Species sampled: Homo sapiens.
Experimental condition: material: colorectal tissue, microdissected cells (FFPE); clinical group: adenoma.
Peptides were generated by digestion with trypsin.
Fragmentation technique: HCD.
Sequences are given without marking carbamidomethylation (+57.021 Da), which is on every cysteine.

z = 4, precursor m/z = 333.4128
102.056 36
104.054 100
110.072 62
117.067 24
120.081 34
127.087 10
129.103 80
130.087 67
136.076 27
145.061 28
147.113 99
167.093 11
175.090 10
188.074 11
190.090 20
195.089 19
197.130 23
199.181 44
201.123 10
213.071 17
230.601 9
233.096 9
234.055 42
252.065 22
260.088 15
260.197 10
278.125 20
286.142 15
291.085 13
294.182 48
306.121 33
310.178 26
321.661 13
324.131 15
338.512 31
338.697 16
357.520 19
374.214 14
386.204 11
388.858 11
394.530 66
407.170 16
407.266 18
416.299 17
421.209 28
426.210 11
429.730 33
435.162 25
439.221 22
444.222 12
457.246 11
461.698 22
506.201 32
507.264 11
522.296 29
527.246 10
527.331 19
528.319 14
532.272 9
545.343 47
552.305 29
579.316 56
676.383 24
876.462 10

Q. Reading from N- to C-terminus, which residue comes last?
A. Lysine (K)

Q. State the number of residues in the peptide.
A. The peptide is 11 residues long.

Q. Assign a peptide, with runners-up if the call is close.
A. MEGHEAMERLK [99%]

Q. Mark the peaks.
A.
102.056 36 E immonium
104.054 100 M immonium
110.072 62 H immonium
117.067 24 ?
120.081 34 ?
127.087 10 ?
129.103 80 y1-H2O
130.087 67 y1-NH3
136.076 27 ?
145.061 28 ?
147.113 99 y1
167.093 11 ?
175.090 10 ?
188.074 11 ?
190.090 20 ?
195.089 19 ?
197.130 23 ?
199.181 44 ?
201.123 10 ?
213.071 17 ?
230.601 9 ?
233.096 9 a2
234.055 42 ?
252.065 22 ?
260.088 15 ?
260.197 10 y2
278.125 20 ?
286.142 15 ?
291.085 13 ?
294.182 48 ?
306.121 33 int EGH-H2O
310.178 26 ?
321.661 13 ?
324.131 15 int EGH
338.512 31 y8^3
338.697 16 y5^2
357.520 19 y9^3
374.214 14 y6^2
386.204 11 ?
388.858 11 ?
394.530 66 ?
407.170 16 ?
407.266 18 ?
416.299 17 y3
421.209 28 ?
426.210 11 ?
429.730 33 y7-H2O^2
435.162 25 ?
439.221 22 ?
444.222 12 ?
457.246 11 ?
461.698 22 ?
506.201 32 ?
507.264 11 y8^2
522.296 29 ?
527.246 10 ?
527.331 19 y4-H2O
528.319 14 y4-NH3
532.272 9 ?
545.343 47 y4
552.305 29 ?
579.316 56 ?
676.383 24 y5
876.462 10 y7

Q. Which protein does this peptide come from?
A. Transcriptional repressor p66-beta (GATAD2B, Q8WXI9), residues 34 to 44.